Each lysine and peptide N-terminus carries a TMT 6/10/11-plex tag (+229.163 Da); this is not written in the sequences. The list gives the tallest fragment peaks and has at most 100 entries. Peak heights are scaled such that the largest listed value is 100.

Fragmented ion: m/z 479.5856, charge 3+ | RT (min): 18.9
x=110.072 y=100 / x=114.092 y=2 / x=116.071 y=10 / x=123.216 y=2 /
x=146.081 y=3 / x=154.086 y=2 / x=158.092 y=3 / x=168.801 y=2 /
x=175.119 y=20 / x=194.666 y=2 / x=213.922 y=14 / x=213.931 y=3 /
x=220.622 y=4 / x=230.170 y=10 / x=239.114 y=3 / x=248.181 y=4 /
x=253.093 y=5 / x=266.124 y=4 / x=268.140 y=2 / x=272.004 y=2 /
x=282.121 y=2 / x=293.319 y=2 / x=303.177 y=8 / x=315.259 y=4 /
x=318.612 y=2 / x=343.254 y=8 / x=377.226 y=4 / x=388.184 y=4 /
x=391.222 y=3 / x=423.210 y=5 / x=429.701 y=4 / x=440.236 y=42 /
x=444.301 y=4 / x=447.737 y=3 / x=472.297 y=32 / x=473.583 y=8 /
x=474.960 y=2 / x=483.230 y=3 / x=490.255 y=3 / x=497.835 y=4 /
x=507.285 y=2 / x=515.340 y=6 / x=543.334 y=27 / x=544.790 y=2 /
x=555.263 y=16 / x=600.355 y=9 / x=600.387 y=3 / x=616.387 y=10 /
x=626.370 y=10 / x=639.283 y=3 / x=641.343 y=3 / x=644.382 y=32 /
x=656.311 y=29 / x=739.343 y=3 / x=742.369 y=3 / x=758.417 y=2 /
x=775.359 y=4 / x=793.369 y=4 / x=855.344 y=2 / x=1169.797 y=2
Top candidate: LEATHTDHQR [confident]
PTMs: only the fixed ones; Mass error: -1.5 ppm; Measured neutral mass: 1435.735 Da
Labelled peaks:
ion	m/z
H immonium	110.072
y1-NH3	158.092
y1	175.119
y3 2+	220.622
tag ion	230.170
int. TH	239.114
int. DH	253.093
int. HQ	266.124
y2	303.177
a1	315.259
b1	343.254
y6-H2O 2+	388.184
b5 2+	391.222
y3-NH3	423.210
y3	440.236
a2	444.301
b2	472.297
precursor-H2O 3+	473.583
y8 2+	483.230
b7-H2O 2+	490.255
a3	515.340
b3	543.334
y4	555.263
a4	616.387
b4-H2O	626.370
y5-NH3	639.283
b4	644.382
y5	656.311
y6-H2O	775.359
y6	793.369

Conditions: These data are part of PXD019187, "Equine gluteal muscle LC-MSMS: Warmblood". The sample comes from Equus caballus. The sample: strain: Warmblood; material: gluteus medius muscle; mixed groups: myofibrillar myopathy and control horses in one TMT10 set; extract: RIPA buffer protein extract, tryptic peptides. The peptides result from digestion with trypsin. Acquisition instrument: Q Exactive HF.